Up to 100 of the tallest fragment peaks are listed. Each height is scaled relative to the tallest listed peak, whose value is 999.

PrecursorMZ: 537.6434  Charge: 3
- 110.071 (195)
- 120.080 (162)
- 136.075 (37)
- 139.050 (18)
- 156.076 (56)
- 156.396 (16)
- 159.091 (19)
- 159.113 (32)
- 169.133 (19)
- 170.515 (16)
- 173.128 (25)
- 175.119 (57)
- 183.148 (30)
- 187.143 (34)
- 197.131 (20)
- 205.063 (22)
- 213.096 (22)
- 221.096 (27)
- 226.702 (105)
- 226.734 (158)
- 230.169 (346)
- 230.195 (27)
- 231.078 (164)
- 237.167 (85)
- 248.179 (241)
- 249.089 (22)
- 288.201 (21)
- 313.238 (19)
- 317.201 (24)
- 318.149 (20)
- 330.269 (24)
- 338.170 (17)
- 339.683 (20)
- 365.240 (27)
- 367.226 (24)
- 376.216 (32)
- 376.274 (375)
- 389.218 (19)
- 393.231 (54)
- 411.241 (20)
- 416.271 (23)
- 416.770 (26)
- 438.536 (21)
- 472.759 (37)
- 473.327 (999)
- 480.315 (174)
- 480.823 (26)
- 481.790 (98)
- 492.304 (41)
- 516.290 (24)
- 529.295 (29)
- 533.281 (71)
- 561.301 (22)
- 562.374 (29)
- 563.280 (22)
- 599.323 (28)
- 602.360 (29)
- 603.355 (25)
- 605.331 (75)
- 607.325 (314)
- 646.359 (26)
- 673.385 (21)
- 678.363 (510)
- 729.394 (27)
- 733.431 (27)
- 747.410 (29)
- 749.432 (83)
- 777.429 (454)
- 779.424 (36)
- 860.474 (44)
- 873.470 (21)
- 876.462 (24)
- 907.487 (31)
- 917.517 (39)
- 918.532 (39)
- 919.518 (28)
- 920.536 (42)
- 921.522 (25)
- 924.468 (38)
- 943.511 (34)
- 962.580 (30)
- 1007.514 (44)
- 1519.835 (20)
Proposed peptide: [TMT6plex]-YVDAVM[Oxidation]TIPK[TMT6plex]
Match confidence: 0.99
Modified residues: a TMT 6/10/11-plex tag on the N-terminus, oxidation on M6 and a TMT 6/10/11-plex tag on K10
Elemental formula: C68[13C]8H125N13[15N]2O20S
Theoretical neutral mass: 1609.9155 Da
Precursor mass error: -4.4 ppm
Explained intensity: 57%
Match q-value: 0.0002
Observed mass: 1609.908 Da
Order taken from the database: T7-I8
Assigned peaks:
473.327: y2
678.363: b4
777.429: b5
376.274: y1
230.169: tag ion
607.325: b3
231.078: M[Oxidation]T-H2O internal
237.167: y2²⁺
749.432: a5
393.231: b1
1007.514: b7-H2O
860.474: b6-CH4SO
492.304: b2
924.468: b6
136.075: Y immonium
221.096: M[Oxidation]T-CO internal
365.240: a1
249.089: M[Oxidation]T internal
318.149: AVM[Oxidation] internal

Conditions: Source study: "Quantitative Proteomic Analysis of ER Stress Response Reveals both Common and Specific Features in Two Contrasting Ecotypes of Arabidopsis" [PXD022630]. Sample from Arabidopsis thaliana. The sample: material: whole seedlings. Enzyme used for proteolysis: trypsin. Mass spectrometer Q Exactive, fragmentation HCD.